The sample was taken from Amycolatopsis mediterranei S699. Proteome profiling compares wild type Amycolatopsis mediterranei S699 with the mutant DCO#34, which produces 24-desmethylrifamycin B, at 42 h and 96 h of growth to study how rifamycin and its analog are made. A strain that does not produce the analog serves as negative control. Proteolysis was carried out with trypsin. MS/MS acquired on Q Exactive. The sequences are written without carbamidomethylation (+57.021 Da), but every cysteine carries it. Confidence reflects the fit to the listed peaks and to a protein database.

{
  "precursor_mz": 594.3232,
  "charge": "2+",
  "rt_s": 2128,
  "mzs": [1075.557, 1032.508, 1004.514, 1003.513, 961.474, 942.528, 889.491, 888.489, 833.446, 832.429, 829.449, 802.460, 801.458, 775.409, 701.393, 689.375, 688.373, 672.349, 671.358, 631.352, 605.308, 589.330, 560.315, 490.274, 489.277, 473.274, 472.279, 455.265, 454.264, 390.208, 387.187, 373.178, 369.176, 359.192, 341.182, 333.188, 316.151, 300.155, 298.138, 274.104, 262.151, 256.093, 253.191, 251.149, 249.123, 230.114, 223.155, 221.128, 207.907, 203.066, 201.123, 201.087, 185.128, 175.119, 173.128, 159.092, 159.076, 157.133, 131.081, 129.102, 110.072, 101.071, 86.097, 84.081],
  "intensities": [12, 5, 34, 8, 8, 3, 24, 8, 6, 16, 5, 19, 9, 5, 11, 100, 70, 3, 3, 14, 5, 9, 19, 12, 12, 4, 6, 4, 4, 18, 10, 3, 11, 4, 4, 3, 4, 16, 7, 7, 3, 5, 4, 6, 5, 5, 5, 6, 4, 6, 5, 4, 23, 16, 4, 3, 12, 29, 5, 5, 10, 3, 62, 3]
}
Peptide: LADSLGAAVGASR (confidence 0.99)
Modifications: none
Calculated monoisotopic mass: 1186.6306 Da
Matched intensity: 52%
Bonds covered: 11 of 12
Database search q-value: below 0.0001
Protein: Electron transfer flavoprotein alpha subunit (RAM_08405, A0A9R0NT91)
Protein positions: 221-233
Protein's organism: Amycolatopsis mediterranei
Precursor neutral mass: 1186.632 Da
Order not fixed by the main ion series: L1-A2
Ions assigned:
immonium L/I	86.097
AS-CO internal	131.081
a_2	157.133
AS internal	159.076
SL-CO internal	173.128
y_1	175.119
b_2	185.128
SL internal	201.123
DS internal	203.066
ADS-H2O internal	256.093
y_2	262.151
ADS internal	274.104
DSL-H2O internal	298.138
b_3	300.155
DSL internal	316.151
y_3	333.188
a_4	359.192
b_4-H2O	369.176
y_4-NH3	373.178
b_4	387.187
y_4	390.208
y_5	489.277
y_6	560.315
y_7	631.352
y_8	688.373
y_9	801.458
y_10	888.489
y_11	1003.513